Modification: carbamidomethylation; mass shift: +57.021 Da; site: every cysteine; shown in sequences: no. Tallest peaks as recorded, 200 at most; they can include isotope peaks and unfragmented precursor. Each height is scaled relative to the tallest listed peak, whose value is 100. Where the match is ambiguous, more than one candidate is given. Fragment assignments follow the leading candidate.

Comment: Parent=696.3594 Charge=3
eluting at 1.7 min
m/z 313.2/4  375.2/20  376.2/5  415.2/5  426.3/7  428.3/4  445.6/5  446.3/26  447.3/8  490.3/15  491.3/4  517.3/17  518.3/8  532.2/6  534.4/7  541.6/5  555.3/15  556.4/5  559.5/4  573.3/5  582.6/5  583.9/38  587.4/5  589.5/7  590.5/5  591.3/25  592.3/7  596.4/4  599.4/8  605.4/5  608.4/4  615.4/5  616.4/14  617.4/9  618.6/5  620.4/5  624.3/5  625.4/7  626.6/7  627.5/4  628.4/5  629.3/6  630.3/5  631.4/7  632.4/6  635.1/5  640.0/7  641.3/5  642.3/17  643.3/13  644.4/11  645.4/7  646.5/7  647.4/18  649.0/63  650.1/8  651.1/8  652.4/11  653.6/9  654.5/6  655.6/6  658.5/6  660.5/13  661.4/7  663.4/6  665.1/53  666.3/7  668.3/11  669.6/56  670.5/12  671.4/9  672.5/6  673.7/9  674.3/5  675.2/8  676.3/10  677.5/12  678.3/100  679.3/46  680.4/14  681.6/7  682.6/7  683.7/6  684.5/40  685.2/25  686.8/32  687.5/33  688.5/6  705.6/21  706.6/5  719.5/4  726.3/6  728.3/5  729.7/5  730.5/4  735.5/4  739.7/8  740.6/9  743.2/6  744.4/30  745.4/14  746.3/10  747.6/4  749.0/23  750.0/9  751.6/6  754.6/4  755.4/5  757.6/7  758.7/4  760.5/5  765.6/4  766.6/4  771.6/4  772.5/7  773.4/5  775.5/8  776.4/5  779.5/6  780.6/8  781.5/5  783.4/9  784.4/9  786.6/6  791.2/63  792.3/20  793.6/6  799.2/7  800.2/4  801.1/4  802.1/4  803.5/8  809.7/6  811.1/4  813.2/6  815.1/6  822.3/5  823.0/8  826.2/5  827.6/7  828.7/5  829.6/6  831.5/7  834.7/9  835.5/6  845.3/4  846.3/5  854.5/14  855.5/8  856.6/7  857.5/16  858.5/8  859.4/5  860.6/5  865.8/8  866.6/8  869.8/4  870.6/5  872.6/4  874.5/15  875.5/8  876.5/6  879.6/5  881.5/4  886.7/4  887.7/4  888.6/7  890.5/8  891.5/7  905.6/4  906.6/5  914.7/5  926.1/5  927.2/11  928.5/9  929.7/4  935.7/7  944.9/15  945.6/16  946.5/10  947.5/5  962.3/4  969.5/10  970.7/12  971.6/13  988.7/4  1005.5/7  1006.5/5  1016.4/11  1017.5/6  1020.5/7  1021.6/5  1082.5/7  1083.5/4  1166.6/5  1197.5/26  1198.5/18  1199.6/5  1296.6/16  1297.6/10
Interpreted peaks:
ion	m/z
y3+ +DLK	375.2
y4+ +D	490.3
y5+ +T	591.3
y6+ +S	678.3
y7+ +L	791.2
y8+ +V	890.5
y9+ +D	1005.5
b3+ +AQL	313.2
b4+ +L	426.3
b5+ +E	555.3
b7+ +DL	783.4
b8+ +A	854.5
b9+ +D	969.5
b10+ +L	1082.5
b11+ +D	1197.5
b12+ +V	1296.6
b12++	649.0
b13++ +L	705.6
b14++ +S	749.0
y3+ isotope	376.2
y4+ isotope	491.3
b5+ isotope	556.4
y5+ isotope	592.3
y6+ isotope	679.3
y7+ isotope	792.3
b8+ isotope	855.5
y9+ isotope	1006.5
b10+ isotope	1083.5
b11+ isotope	1198.5
b12+ isotope	1297.6
Peptide candidates:
1. AQLLEDLADLDVLSTDDLK: 0.99
Theoretical neutral mass: 2086.0681 Da | Share of listed intensity explained: 29% | Order not fixed by the main ion series: A1-L3, D6-L7, D17-K19

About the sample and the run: The study profiles the proteome of Salmonella enterica serovar Typhimurium cells infected with the giant phage SPN3US. It compares them with an uninfected culture at 20 minutes post infection. Each sample's gel lane was cut into six slices that were analysed separately. Cells pelleted and boiled in SDS buffer; SDS-PAGE with six gel slices per lane; TCEP reduction, iodoacetamide alkylation, trypsin digestion; label-free HPLC-ESI-MS/MS on an LTQ Orbitrap Velos Pro. Proteolysis was carried out with trypsin. Source instrument: LTQ Orbitrap Velos. Fragment masses are of low resolution, good to about 0.5 m/z.